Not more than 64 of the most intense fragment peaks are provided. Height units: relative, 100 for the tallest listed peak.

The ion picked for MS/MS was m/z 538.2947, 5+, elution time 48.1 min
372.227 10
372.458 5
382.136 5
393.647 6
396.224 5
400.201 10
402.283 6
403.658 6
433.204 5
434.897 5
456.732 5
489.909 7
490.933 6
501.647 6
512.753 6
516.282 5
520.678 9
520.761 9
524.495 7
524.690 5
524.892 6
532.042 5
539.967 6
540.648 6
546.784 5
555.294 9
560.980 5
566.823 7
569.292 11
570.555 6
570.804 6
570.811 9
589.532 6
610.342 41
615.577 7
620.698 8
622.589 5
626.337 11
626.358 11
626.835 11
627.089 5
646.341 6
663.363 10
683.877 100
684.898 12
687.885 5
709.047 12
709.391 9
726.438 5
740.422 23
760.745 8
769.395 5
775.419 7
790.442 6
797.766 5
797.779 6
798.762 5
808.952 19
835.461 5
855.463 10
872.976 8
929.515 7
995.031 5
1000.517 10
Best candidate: APQLGPHELQHIFSFLEARDLLR 90%
Molecular formula: C123H191N35O33
Precursor error: +1.0 ppm
Intensity explained: 40%
Cleavages seen: 9 of 22
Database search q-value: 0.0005
From protein: F-box and WD-40 domain protein 17 (Fbxw17, Q8CFE8)
Residues: 2-24
Precursor neutral mass: 2686.437 Da
Peak assignments:
y(11)²⁺ 683.877
y(10)²⁺ 610.342
y(12)²⁺ 740.422
y(13)²⁺ 808.952
y(7)-NH3 855.463
y(6)²⁺ 372.227
y(14)²⁺ 872.976
y(9)²⁺ 566.823
y(15)²⁺ 929.515
int PQLG 396.224
b(14)-H2O²⁺ 769.395
y(20)³⁺ 797.766

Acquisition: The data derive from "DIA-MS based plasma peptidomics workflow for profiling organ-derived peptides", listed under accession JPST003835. Species of origin: Mus musculus. There was no protease digestion in this experiment. Acquisition was done on timsTOF HT.